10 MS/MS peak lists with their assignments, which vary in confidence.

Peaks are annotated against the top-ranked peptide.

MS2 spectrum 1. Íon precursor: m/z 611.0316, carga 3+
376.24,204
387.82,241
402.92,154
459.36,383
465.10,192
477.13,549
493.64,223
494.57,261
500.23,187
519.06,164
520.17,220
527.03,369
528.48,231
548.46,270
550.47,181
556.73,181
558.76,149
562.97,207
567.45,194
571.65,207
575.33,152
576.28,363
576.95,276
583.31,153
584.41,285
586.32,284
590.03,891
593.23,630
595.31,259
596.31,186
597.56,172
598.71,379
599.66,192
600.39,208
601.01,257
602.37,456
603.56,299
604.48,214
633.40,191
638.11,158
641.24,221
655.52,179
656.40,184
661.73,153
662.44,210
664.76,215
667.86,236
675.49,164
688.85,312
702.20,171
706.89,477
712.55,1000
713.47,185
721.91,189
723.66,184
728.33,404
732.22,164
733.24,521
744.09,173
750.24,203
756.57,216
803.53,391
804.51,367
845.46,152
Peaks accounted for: nothing assigned
Candidate sequences: no confident match

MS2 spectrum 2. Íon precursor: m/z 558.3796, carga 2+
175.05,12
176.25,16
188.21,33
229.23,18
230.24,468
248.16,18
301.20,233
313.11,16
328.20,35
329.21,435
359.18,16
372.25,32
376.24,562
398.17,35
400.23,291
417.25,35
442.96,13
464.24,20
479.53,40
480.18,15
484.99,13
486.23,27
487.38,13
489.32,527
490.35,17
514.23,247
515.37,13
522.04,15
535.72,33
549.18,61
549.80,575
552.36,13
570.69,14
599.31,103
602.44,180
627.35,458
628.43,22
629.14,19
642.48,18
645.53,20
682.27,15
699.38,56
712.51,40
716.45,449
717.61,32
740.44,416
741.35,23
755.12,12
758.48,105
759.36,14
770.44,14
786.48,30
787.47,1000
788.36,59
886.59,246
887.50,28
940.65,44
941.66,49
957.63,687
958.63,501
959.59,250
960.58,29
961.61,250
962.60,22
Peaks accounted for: b1 (301.20); a2 (372.25); y1 (376.24); b2 (400.23); a4 (486.23); y2 (489.32); y2 isotope (490.35); b4 (514.23); b4 isotope (515.37); precursor-H2O++ (549.80); a5 (599.31); y3 (602.44); b5 (627.35); b5 isotope (628.43); y5-NH3 (699.38); a6 (712.51); y5 (716.45); y5 isotope (717.61); b6 (740.44); b6 isotope (741.35)
Candidate sequences: {"[TMT6plex]-AVGGIIK[TMT6plex]": 0.50}

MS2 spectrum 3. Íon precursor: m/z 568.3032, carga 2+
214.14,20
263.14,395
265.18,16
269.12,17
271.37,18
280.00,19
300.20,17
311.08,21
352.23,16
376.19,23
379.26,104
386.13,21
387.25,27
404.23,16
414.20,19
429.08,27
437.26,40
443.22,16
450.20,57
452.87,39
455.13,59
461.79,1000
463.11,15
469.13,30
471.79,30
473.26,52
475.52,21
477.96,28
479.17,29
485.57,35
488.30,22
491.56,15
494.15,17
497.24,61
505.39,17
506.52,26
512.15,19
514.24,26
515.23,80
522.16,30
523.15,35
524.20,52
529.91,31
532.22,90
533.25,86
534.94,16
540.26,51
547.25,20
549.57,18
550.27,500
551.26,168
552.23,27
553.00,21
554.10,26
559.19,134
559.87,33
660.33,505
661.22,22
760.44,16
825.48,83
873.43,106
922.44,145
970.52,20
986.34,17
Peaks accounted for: nothing assigned
Candidate sequences: no reliable match

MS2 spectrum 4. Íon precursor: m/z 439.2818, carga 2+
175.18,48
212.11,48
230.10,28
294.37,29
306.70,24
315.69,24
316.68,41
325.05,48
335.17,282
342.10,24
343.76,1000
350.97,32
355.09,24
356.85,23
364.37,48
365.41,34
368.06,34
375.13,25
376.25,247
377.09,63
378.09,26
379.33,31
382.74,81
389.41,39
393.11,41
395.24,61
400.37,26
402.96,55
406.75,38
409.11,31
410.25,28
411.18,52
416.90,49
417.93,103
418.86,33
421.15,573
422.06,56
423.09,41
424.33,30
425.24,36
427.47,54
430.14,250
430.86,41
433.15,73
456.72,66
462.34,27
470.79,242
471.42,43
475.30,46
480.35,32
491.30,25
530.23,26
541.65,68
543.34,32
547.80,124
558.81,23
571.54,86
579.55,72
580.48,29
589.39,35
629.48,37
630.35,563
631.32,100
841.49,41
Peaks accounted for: nothing assigned
Candidate sequences: unknown

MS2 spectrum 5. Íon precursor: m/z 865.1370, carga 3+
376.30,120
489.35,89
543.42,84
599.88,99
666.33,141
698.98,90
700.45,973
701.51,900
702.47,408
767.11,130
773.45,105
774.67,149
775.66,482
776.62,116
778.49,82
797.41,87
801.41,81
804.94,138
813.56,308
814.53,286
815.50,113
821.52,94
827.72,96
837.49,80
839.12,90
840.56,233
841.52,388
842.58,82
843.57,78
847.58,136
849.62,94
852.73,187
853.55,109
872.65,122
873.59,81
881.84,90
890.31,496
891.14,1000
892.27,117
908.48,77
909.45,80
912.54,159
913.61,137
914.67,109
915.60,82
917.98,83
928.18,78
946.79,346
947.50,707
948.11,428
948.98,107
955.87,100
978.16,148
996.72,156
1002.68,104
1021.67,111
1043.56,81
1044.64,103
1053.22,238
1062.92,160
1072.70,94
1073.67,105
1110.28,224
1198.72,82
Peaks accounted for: nothing assigned
Candidate sequences: unassigned

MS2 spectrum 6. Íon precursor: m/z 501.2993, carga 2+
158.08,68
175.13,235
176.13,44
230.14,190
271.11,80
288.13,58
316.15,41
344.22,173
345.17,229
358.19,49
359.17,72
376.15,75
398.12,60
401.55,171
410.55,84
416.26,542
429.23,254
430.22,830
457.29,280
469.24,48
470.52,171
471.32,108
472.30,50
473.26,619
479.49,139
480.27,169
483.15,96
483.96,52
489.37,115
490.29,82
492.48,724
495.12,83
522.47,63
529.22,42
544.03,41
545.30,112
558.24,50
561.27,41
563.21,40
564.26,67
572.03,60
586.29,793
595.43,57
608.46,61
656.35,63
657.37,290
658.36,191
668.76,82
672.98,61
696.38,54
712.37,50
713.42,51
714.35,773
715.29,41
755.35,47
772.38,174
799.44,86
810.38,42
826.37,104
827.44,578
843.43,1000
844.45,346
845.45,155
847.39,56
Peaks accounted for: y1-NH3 (158.08); y1 (175.13); y2-NH3 (271.11); y2 (288.13); a2 (316.15); b2 (344.22); y3 (345.17); y7++ (358.19); y4 (416.26); b3 (473.26); precursor-H2O++ (492.48); b4 (586.29); b5 (657.37); y6 (658.36); b6-H2O (696.38); b6 (714.35); b6 isotope (715.29); a7 (799.44); b7 (827.44)
Candidate sequences: {"[TMT6plex]-GGELAGLR": 0.99}
Monoisotopic mass: 1000.5868 Da | Intensity explained: 48%

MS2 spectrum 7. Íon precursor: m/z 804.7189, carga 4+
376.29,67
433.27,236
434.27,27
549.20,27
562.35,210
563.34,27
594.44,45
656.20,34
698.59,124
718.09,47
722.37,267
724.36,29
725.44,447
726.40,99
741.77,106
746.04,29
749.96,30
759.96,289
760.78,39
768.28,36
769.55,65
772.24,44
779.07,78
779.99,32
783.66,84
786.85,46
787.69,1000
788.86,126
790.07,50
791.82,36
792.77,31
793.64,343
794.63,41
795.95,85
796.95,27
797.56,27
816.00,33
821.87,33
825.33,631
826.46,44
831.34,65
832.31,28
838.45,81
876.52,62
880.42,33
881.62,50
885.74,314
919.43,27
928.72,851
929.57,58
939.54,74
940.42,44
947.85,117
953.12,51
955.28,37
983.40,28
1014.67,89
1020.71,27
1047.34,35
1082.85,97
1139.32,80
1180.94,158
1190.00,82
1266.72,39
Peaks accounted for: y1 (376.29); y2 (433.27); y2 isotope (434.27); y3 (562.35); y3 isotope (563.34); b15+++ (698.59); b16+++ (722.37); y4 (725.44); y4 isotope (726.40); b17+++ (759.96); b18+++ (793.64); y5 (838.45); b20+++ (885.74); b21+++ (928.72); y6 (939.54); y6 isotope (940.42); b22+++ (947.85); a6 (1014.67); b15++ (1047.34); b16++ (1082.85); b17++ (1139.32); b18-H2O++ (1180.94); b18++ (1190.00)
Candidate sequences: {"[TMT6plex]-TK[TMT6plex]PVTGNLRPEEALQALTIYEGK[TMT6plex]": 0.95}
Monoisotopic mass: 3214.8534 Da | Intensity explained: 55%

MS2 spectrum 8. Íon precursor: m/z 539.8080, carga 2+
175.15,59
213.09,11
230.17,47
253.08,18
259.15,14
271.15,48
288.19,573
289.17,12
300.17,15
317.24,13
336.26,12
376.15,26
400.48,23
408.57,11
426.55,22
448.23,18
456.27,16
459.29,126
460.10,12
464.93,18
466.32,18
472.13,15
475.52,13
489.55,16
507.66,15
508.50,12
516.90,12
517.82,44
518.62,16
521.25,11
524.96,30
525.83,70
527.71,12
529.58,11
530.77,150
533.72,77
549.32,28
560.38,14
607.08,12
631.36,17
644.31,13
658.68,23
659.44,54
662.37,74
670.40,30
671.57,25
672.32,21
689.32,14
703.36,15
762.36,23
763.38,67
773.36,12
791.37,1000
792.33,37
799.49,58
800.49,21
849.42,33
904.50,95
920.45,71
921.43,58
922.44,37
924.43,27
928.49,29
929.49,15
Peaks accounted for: y1 (175.15); y2-NH3 (271.15); y2 (288.19); precursor-H2O++ (530.77); b3 (549.32); b4 (662.37); y6 (762.36); a5 (763.38); b5 (791.37); b5 isotope (792.33); b6 (904.50)
Candidate sequences: {"[TMT6plex]-SMTLEIR": 0.85}
Monoisotopic mass: 1077.6055 Da | Intensity explained: 61%

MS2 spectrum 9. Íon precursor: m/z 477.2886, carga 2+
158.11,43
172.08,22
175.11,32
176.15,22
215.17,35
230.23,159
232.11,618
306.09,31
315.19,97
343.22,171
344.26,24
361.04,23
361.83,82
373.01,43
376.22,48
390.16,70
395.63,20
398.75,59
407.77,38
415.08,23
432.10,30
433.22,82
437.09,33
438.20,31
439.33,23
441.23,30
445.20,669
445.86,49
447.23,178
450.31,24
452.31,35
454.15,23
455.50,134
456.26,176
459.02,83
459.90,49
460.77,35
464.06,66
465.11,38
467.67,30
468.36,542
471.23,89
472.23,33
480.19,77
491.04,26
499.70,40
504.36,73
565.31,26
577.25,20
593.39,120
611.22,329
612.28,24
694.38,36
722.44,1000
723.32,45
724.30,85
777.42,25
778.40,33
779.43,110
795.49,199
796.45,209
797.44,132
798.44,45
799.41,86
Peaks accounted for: nothing assigned
Candidate sequences: no peptide assigned

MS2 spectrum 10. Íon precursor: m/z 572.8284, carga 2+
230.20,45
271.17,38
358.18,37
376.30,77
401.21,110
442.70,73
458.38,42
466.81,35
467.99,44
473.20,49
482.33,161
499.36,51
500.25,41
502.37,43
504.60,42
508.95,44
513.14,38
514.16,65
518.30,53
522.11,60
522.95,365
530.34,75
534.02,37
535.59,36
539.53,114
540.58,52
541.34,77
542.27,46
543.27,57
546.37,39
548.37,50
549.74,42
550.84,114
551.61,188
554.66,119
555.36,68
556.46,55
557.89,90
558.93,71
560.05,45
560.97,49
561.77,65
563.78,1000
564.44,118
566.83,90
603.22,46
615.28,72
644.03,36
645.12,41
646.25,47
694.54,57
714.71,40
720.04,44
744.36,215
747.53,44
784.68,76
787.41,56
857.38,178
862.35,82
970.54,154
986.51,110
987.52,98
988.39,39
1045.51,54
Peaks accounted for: y2-NH3 (271.17); b1 (358.18); y3 (401.21); y4 (530.34); precursor-H2O++ (563.78); b3 (615.28); b4 (744.36); y6 (787.41); b5 (857.38); b6 (970.54)
Candidate sequences: {"[TMT6plex]-QQEEILR": 0.55}

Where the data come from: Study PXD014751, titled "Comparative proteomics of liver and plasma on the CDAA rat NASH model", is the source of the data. Sample source (organism): Rattus norvegicus. The sample: strain: Han Wistar (RjHan:WI); time: 12 weeks on diet; diet: CDAA and CSAA animals mixed in one TMT plex. Protein cleavage by trypsin. Instrument: Orbitrap Fusion Lumos (fragmentation by CID). Fragments were measured at unit resolution, so match them within 0.5 m/z.